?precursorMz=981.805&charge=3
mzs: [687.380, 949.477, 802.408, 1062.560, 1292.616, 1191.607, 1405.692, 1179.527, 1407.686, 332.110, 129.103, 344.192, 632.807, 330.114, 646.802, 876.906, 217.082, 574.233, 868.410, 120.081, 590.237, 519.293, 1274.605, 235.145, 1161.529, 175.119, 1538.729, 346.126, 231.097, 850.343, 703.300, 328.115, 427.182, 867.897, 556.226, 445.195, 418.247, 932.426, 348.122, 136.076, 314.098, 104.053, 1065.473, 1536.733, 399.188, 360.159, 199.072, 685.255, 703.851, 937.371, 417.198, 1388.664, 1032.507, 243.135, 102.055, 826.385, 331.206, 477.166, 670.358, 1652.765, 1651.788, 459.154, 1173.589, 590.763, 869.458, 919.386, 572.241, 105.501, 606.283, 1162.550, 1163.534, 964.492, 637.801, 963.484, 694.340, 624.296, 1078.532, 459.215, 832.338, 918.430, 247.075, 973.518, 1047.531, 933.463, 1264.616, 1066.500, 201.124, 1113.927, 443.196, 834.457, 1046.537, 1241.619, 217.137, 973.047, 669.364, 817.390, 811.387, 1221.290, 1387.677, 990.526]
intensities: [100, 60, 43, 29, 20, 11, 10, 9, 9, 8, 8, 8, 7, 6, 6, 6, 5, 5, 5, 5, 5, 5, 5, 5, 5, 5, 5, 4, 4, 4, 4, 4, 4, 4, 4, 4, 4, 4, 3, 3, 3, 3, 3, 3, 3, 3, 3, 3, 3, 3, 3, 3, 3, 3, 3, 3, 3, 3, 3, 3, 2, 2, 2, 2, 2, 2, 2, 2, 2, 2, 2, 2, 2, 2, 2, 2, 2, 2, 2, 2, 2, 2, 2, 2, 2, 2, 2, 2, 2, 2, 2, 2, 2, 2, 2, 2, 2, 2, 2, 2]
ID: ESDLEEFSKNILMDTELFDPATSGVR 50%; or ESDLEEFSKNLLMDTELFDPATSGVR 50%
Neutral mass: 2942.393 Da
Annotation, assuming the first:
ion	m/z
a1	102.055
imm. M	104.053
imm. F	120.081
y1	175.119
b2-H2O	199.072
b2	217.082
internal TE	231.097
internal LE	243.135
internal MD	247.075
b3-H2O	314.098
internal DTE-H2O	328.115
internal MDT-H2O	330.114
y3	331.206
b3	332.110
y7++	344.192
internal DTE	346.126
internal MDT	348.122
internal LMD	360.159
a4	417.198
y4	418.247
b4-H2O	427.182
b4	445.195
internal MDTE	477.166
y5	519.293
b5-H2O	556.226
b5	574.233
b11-H2O++	637.801
b11++	646.802
y7-H2O	669.364
y7-NH3	670.358
b6-H2O	685.255
y7	687.380
b12-H2O++	694.340
y8	802.408
b14-H2O++	817.390
b14++	826.385
b7-H2O	832.338
b7	850.343
b15-H2O++	867.897
b15++	876.906
b16-H2O++	932.426
b8	937.371
y9	949.477
y19++	1047.531
y10	1062.560
b9	1065.473
b10-H2O	1161.529
y11-H2O	1173.589
b10	1179.527
y11	1191.607
y22-NH3++	1241.619
a11	1264.616
b11-H2O	1274.605
b11	1292.616
b12-H2O	1387.677
b12-NH3	1388.664
b12	1405.692
y13	1407.686
b13	1536.733
y14	1538.729
y15	1651.788

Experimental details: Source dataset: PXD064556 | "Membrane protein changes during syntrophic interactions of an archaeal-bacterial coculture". Species in the dataset: Nitratidesulfovibrio vulgaris str. Hildenborough and Methanococcus maripaludis S2. Conditions of this sample: treatment: monoculture; material: whole cells; medium: CCMA medium, anaerobic, 37 °C; time: stationary phase. For digestion, trypsin was used. Tandem mass spectra were obtained on Orbitrap Exploris 480 by means of HCD fragmentation.